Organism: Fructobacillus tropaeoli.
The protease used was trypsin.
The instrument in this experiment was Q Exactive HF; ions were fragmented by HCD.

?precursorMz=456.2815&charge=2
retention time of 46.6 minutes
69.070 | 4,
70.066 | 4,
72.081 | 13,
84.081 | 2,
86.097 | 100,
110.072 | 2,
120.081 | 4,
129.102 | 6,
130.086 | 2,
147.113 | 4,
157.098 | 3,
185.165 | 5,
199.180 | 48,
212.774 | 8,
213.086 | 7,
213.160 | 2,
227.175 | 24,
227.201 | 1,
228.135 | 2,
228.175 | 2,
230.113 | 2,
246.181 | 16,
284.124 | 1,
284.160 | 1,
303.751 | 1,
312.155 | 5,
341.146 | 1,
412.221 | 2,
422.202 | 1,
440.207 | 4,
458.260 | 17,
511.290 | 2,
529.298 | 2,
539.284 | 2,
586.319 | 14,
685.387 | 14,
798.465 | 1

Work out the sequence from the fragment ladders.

The precursor's neutral mass is 910.548 Da, given m/z 456.2815 and charge 2+.

With water plus a proton (19.018) as the starting point, the y ladder from the C-terminus reads:
y1 147.113: +128.095 = K
y2 246.181: +99.068 = V
y4 458.260: +212.079 = a gap consistent with D + P
y5 529.298: +71.038 = A
y6 586.319: +57.021 = G
y7 685.387: +99.068 = V
y8 798.465: +113.078 = L/I
Gap between the last y ion and the whole peptide (MH+): 113.09 = L/I

Combined: LLVGA<212.079>VK. These steps give only the mass of each gap. Any L could be I.

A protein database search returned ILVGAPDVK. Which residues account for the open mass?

The gap of 212.079 is PD, calculated 212.080.
Peptide mass: 910.549 Da (calculated).

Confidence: 99%
Matched peaks: 86.097 is imm(L/I), 199.180 is a2, 227.175 is b2, 458.260 is y4, 246.181 is y2, 586.319 is y6, 685.387 is y7, 72.081 is imm(V), 213.086 is int(PD), 129.102 is y1-H2O, 185.165 is int(LV-CO), 312.155 is int(PDV), 147.113 is y1, 70.066 is imm(P), 157.098 is int(VG), 84.081 is imm(K-NH3), 529.298 is y5, 130.086 is y1-NH3, 228.135 is int(VGA), 213.160 is int(LV), 511.290 is y5-H2O, 798.465 is y8, 341.146 is int(GAPD), 284.124 is int(APD)